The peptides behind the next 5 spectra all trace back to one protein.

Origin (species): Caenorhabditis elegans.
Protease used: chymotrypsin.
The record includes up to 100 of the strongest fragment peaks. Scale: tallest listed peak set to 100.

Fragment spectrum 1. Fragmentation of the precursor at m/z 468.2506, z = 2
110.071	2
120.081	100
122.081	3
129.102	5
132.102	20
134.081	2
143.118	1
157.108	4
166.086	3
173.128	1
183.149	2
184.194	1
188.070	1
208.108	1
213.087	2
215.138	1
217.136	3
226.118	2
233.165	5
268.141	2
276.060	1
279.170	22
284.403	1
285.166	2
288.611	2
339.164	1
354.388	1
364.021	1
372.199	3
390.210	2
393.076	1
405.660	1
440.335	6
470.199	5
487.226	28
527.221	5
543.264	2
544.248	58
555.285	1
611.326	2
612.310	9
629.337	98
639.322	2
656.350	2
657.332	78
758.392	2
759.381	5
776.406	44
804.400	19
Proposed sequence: RQSDGLFL (0.99)
Fragment matches:
* 132.10 = y1
* 279.17 = y2
* 285.17 = b2
* 372.20 = b3
* 487.23 = b4
* 544.25 = b5
* 657.33 = b6
* 804.40 = b7
* 268.14 = b2-NH3
* 470.20 = b4-NH3
* 527.22 = b5-NH3
* 639.32 = b6-H2O
* 629.34 = a6
* 776.41 = a7
* 120.08 = F immonium

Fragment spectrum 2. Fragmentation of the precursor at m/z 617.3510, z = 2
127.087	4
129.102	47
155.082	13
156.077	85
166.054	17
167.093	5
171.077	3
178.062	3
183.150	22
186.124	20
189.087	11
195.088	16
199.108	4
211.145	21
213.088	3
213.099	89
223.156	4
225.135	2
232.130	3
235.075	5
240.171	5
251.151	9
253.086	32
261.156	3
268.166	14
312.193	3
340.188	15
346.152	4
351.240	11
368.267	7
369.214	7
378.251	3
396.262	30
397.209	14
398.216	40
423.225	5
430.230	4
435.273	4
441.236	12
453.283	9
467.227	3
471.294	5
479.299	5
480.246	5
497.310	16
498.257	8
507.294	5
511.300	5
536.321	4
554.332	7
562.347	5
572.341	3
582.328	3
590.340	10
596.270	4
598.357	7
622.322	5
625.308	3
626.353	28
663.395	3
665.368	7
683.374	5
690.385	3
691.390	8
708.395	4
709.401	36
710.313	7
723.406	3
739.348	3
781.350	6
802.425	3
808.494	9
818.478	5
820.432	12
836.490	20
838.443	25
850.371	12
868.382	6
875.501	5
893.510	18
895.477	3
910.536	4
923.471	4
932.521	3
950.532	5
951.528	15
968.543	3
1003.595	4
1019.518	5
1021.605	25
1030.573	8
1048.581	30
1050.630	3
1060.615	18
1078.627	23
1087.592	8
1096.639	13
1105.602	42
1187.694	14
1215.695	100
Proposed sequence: KGPLETPIGKGH (0.99)
Fragment matches:
* 156.08 = y1
* 213.10 = y2
* 398.22 = y4
* 511.30 = y5
* 709.40 = y7
* 838.44 = y8
* 951.53 = y9
* 1048.58 = y10
* 1105.60 = y11
* 186.12 = b2
* 396.26 = b4
* 626.35 = b6
* 723.41 = b7
* 836.49 = b8
* 893.51 = b9
* 1021.61 = b10
* 1078.63 = b11
* 195.09 = y2-H2O
* 691.39 = y7-H2O
* 820.43 = y8-H2O
* 1030.57 = y10-H2O
* 1087.59 = y11-H2O
* 378.25 = b4-H2O
* 507.29 = b5-H2O
* 818.48 = b8-H2O
* 875.50 = b9-H2O
* 1003.60 = b10-H2O
* 1060.62 = b11-H2O
* 368.27 = a4
* 598.36 = a6
* 808.49 = a8
* 1050.63 = a11
* 127.09 = GP-CO internal
* 155.08 = GP internal
* 183.15 = PL-CO internal
* 199.11 = TP internal
* 211.15 = PL internal
* 268.17 = GPL internal
* 312.19 = TPI internal
* 340.19 = PLE internal
* 369.21 = TPIG internal
* 397.21 = GPLE internal
* 441.24 = PLET internal
* 453.28 = PIGKG internal

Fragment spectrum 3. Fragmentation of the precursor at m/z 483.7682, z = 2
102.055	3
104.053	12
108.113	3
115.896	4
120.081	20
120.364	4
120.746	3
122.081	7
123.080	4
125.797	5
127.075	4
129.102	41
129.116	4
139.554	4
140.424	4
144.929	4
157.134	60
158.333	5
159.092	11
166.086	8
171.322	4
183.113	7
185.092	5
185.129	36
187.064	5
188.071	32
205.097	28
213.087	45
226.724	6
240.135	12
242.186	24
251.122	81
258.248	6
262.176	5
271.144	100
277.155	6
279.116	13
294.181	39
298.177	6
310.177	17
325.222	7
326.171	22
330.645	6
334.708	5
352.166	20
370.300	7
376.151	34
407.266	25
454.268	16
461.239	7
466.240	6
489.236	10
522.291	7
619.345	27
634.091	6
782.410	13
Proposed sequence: ALYPDIKF (0.99)
Fragment matches:
* 166.09 = y1
* 294.18 = y2
* 407.27 = y3
* 522.29 = y4
* 619.35 = y5
* 310.18 = y5++
* 782.41 = y6
* 185.13 = b2
* 277.16 = y2-NH3
* 157.13 = a2
* 326.17 = PDI internal
* 376.15 = YPD internal
* 454.27 = PDIK internal
* 489.24 = LYPD internal
* 120.08 = F immonium

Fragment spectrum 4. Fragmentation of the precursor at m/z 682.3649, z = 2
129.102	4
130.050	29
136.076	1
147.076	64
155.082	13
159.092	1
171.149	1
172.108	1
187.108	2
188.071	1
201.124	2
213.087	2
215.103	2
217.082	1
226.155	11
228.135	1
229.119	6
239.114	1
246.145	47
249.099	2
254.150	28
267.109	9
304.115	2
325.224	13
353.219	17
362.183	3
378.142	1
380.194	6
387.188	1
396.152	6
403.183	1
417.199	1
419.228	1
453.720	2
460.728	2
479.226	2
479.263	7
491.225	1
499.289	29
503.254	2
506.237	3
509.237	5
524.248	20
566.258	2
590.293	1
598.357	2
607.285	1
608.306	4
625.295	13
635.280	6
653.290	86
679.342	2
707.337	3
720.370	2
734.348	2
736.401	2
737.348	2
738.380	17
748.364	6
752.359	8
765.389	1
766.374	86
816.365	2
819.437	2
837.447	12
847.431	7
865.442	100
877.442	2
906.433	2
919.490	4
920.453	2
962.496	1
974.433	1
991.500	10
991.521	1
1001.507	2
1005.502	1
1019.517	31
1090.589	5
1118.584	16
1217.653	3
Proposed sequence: SGIEHEIVPGVVQ (0.99)
Fragment matches:
* 147.08 = y1
* 246.15 = y2
* 499.29 = y5
* 598.36 = y6
* 387.19 = b4
* 524.25 = b5
* 653.29 = b6
* 766.37 = b7
* 865.44 = b8
* 962.50 = b9
* 1019.52 = b10
* 1118.58 = b11
* 1217.65 = b12
* 130.05 = y1-NH3
* 228.14 = y2-H2O
* 229.12 = y2-NH3
* 506.24 = b5-H2O
* 635.28 = b6-H2O
* 748.36 = b7-H2O
* 847.43 = b8-H2O
* 1001.51 = b10-H2O
* 625.30 = a6
* 738.38 = a7
* 837.45 = a8
* 991.52 = a10
* 1090.59 = a11
* 155.08 = PG internal
* 239.11 = EH-CO internal
* 249.10 = EH-H2O internal
* 254.15 = VPG internal
* 267.11 = EH internal
* 353.22 = VPGV internal
* 362.18 = IEH-H2O internal
* 378.14 = EHE-H2O internal
* 380.19 = IEH internal
* 396.15 = EHE internal
* 479.26 = HEIV internal
* 509.24 = IEHE internal

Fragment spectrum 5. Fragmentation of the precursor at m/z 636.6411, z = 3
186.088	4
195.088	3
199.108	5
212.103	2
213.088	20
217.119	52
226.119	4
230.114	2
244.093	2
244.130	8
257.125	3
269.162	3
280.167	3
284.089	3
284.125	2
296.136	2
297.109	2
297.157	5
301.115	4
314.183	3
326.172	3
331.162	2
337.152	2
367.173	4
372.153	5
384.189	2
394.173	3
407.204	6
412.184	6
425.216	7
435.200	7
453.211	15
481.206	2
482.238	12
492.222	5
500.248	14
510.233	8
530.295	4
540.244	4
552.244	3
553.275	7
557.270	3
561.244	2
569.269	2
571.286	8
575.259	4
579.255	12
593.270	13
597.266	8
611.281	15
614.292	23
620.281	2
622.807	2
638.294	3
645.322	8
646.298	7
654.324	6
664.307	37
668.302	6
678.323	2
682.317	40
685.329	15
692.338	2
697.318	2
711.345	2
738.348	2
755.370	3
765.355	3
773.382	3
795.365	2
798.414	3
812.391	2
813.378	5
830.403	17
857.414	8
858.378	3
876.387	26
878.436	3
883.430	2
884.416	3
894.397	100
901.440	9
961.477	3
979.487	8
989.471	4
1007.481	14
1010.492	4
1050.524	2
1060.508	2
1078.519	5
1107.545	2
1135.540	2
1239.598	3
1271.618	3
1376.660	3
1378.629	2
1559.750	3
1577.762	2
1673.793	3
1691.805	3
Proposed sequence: ESVHGTAPDIAGQDKANPT (0.99)
Fragment matches:
* 217.12 = y2
* 331.16 = y3
* 530.30 = y5
* 645.32 = y6
* 773.38 = y7
* 830.40 = y8
* 901.44 = y9
* 453.21 = b4
* 510.23 = b5
* 611.28 = b6
* 682.32 = b7
* 894.40 = b9
* 1007.48 = b10
* 1078.52 = b11
* 1135.54 = b12
* 1378.63 = b14
* 1577.76 = b16
* 1691.81 = b17
* 199.11 = y2-H2O
* 384.19 = y4-H2O
* 755.37 = y7-H2O
* 812.39 = y8-H2O
* 813.38 = y8-NH3
* 883.43 = y9-H2O
* 884.42 = y9-NH3
* 435.20 = b4-H2O
* 492.22 = b5-H2O
* 593.27 = b6-H2O
* 664.31 = b7-H2O
* 876.39 = b9-H2O
* 989.47 = b10-H2O
* 1060.51 = b11-H2O
* 1559.75 = b16-H2O
* 1673.79 = b17-H2O
* 425.22 = a4
* 482.24 = a5
* 654.32 = a7
* 979.49 = a10
* 1050.52 = a11
* 1107.55 = a12
* 186.09 = GQ internal
* 195.09 = HG internal
* 212.10 = NP internal
* 213.09 = PD internal
* 230.11 = GTA internal
* 244.09 = QD internal
* 244.13 = DK internal
* 257.13 = AGQ internal
* 284.13 = APD internal
* 296.14 = HGT internal
* 301.12 = GQD internal
* 314.18 = KAN internal
* 326.17 = PDI internal
* 367.17 = HGTA internal
* 372.15 = AGQD internal

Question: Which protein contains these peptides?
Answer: Probable isocitrate dehydrogenase [NAD] subunit alpha, mitochondrial (idha-1, Q93714).

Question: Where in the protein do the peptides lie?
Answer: KGPLETPIGKGH (89-100), SGIEHEIVPGVVQ (147-159), RQSDGLFL (198-205), ALYPDIKF (213-220), ESVHGTAPDIAGQDKANPT (279-297).

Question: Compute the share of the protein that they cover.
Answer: The peptides cover 60 of the 358 residues, i.e. 17%.